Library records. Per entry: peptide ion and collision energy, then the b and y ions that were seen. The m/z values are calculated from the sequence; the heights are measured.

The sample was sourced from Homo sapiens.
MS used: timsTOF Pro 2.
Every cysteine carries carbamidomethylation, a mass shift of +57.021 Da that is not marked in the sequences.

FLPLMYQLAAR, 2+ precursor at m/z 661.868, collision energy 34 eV
358.213 64 b3
430.277 47 y4
558.336 19 y5
602.337 47 b5
721.399 89 y6
852.440 100 y7
965.524 42 y8
1062.576 58 y9

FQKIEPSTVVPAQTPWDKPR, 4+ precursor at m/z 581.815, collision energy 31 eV
272.172 18 y2
276.134 9 b2
372.208 24 b6^2
399.716 62 y6^2
400.267 67 y3
450.240 24 y7^2
515.782 9 b9^2
517.313 21 b4
549.788 20 y9^2
565.316 28 b10^2
598.315 57 y10^2
646.356 71 b5
647.849 53 y11^2
701.373 26 y5
798.426 100 y6
830.441 41 b7
899.473 20 y7
905.480 21 b16^2
1027.532 23 y8
1030.557 31 b9
1098.569 22 y9
1195.622 27 y10

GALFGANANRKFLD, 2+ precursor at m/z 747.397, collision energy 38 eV
242.150 15 b3
389.218 79 b4
394.197 64 y3
446.240 48 b5
517.277 12 b6
522.292 29 y4
631.320 23 b7
678.393 28 y5
792.436 12 y6
863.473 52 y7
977.516 100 y8
1048.553 29 y9
1100.596 26 b11
1105.575 13 y10
1252.643 29 y11
1365.727 14 y12

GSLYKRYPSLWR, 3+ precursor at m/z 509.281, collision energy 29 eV
329.687 82 y5^2
489.269 100 y7^2
553.317 20 y8^2
561.314 40 y4
634.849 91 y9^2
658.367 62 y5
691.391 20 y10^2
821.430 20 y6

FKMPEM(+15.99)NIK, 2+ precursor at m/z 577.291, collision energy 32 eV
276.171 55 b2
407.211 69 b3
504.264 68 b4
521.275 64 y4
650.318 14 y5
747.371 100 y6
878.411 29 y7
1006.506 33 y8

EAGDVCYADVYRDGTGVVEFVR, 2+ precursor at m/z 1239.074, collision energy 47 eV
421.256 100 y3
550.298 18 y4
866.335 77 b8
963.526 56 y9
981.362 19 b9
1243.494 32 b11

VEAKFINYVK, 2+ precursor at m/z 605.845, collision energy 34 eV
229.118 100 b2
300.155 36 b3
409.245 98 y3
428.250 88 b4
523.287 35 y4
575.319 32 b5
636.372 47 y5
688.403 82 b6
783.440 95 y6
802.446 100 b7
965.509 32 b8
982.572 71 y8
1111.615 68 y9

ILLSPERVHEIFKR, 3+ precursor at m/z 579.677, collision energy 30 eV
227.175 54 b2
450.282 26 y3
563.366 78 y4
644.375 66 b11^2
655.870 28 y10^2
692.409 18 y5
699.386 39 y11^2
755.928 44 y12^2
812.470 100 y13^2
928.536 13 y7

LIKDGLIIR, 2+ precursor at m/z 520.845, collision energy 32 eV
288.203 37 y2
571.393 100 y5
686.420 54 y6
814.515 8 y7
927.599 30 y8